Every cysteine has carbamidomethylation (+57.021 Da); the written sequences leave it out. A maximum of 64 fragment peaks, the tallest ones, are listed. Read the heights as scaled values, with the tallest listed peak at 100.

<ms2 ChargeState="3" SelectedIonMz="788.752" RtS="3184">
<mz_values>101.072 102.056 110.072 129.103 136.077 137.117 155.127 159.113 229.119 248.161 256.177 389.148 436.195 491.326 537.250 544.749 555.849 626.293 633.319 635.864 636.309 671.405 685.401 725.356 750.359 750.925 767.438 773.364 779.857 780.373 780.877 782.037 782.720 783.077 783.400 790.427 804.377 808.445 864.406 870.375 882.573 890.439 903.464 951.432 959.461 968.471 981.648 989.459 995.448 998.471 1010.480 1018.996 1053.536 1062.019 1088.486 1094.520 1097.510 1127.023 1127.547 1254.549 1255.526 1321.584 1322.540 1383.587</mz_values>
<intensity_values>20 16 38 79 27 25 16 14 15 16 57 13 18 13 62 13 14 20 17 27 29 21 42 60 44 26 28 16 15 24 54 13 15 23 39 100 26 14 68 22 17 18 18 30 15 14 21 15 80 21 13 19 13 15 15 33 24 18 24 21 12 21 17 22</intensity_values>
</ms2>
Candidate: KLKDGKLVVECVMNNVTCTR (secure)
Modifications: only the fixed ones
Molecular formula: C98H174N30O31S3
Matched intensity: 36%
From protein: Fatty acid-binding protein 5 (FABP5, Q01469)
Protein positions: 110-129
Neutral mass: 2363.234 Da
Interpreted peaks: 436.195 = y3 | 537.250 = y4 | 636.309 = y5 | 750.359 = y6 | 864.406 = y7 | 995.448 = y8 | 1094.520 = y9 | 1254.549 = y10 | 1383.587 = y11 | 1062.019 = y18++ | 882.573 = b8 | 981.648 = b9 | 491.326 = b9++ | 555.849 = b10++ | 635.864 = b11++ | 685.401 = b12++ | 750.925 = b13++ | 989.459 = y17-NH3++ | 783.077 = precursor-NH3+++ | 389.148 = internal VEC | 102.056 = Imm-E

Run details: The sample comes from Homo sapiens. The sample: extract: whole proteome; method: triplex SILAC (light/medium/heavy), basic reversed-phase fractionation, Q Exactive; silac mix: light lenalidomide 1 uM, medium lenalidomide 10 uM, heavy DMSO; fraction: 01. The proteins had been digested by trypsin. Fragmentation was done with HCD.